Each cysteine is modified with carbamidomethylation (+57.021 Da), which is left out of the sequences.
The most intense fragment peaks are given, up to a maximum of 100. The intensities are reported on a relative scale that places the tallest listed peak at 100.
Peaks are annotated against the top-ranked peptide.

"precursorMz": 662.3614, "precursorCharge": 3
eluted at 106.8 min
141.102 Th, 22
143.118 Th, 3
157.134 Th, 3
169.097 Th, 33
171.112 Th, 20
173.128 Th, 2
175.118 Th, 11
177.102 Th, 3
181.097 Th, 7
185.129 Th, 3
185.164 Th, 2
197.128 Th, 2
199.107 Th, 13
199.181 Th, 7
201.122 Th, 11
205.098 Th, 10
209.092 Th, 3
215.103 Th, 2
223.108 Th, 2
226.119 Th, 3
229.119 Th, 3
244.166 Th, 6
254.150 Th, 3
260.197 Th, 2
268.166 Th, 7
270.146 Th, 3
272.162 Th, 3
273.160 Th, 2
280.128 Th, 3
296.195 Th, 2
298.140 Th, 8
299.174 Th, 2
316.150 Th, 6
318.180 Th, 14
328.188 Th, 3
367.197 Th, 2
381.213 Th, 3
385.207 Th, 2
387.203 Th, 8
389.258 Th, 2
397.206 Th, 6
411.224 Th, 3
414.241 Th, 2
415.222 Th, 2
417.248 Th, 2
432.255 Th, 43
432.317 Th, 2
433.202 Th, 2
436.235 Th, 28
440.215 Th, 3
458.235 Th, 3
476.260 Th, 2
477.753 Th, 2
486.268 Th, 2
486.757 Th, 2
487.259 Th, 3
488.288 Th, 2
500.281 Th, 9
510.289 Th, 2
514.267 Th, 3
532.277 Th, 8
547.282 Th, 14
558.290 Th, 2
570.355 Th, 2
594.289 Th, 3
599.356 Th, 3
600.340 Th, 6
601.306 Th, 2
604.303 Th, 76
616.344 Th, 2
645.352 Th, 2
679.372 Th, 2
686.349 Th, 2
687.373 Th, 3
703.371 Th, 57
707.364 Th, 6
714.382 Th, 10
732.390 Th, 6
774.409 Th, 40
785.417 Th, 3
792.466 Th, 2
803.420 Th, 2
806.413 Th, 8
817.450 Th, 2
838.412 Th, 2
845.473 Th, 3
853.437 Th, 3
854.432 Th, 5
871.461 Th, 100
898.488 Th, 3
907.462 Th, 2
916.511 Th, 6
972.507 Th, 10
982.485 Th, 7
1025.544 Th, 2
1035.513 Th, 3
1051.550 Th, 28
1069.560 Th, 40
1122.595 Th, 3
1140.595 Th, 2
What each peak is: 175.12: y1 +R, 432.26: y4 +SVA, 547.28: y5 +D, 604.30: y6 +G, 703.37: y7 +V, 774.41: y8 +A, 871.46: y9 +P, 436.24: y9^2, 972.51: y10 +T, 486.76: y10^2, 1069.56: y11 +P, 1140.60: y12 +A, 205.10: b2 +FG, 318.18: b3 +I, 417.25: b4 +V, 532.28: b5 +D, 645.35: b6 +L, 732.39: b7 +S, 845.47: b8 +L, 916.51: b9 +A, 414.24: y4-H2O, 686.35: y7-NH3, 854.43: y9-NH3, 477.75: y10-H2O^2, 1051.55: y11-H2O, 1122.60: y12-H2O, 514.27: b5-H2O, 714.38: b7-H2O, 177.10: a2, 141.10: internal-AP-CO, 143.12: internal-GI-CO, 157.13: internal-LA-CO, 169.10: internal-AP, 171.11: internal-GI, 173.13: internal-LS-CO, 181.10: internal-PT-H2O, 185.13: internal-LA, 199.11: internal-PT, 201.12: internal-LS, 215.10: internal-VD, 229.12: internal-DL, 254.15: internal-SLA-H2O, 268.17: internal-PAV, 270.15: internal-APT, 272.16: internal-SLA, 298.14: internal-DLS-H2O, 316.15: internal-DLS, 328.19: internal-IVD, 367.20: internal-APTP, 385.21: internal-GIVD, 440.22: internal-PAVGD
Putative peptide: FGIVDLSLAPTPAVGDSVAR, 0.99
Modifications: none; Explained intensity: 82%; Bonds covered: 16 of 19; Protein match: UPF0210 protein SMU_73 (SMU_73, Q8DWH7); Protein positions: 264-283; Organism: Streptococcus mutans; Order not fixed by the main ion series: F1-G2, S17-A19
Probable second peptide in the scan: EHVDLIMLGATGLNAFER [z=3] - 594.29: b5, 806.41: y7, 838.41: b7, 907.46: y8, 1035.51: y10

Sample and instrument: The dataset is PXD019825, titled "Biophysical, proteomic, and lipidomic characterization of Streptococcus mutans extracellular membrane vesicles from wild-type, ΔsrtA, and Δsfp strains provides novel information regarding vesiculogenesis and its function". organism=Streptococcus mutans serotype C. Sample details: material: cytoplasmic membrane; medium: Terleckyj defined medium; genotype: srtA deletion. For digestion, trypsin was used. Mass spectrometer used: Q Exactive HF.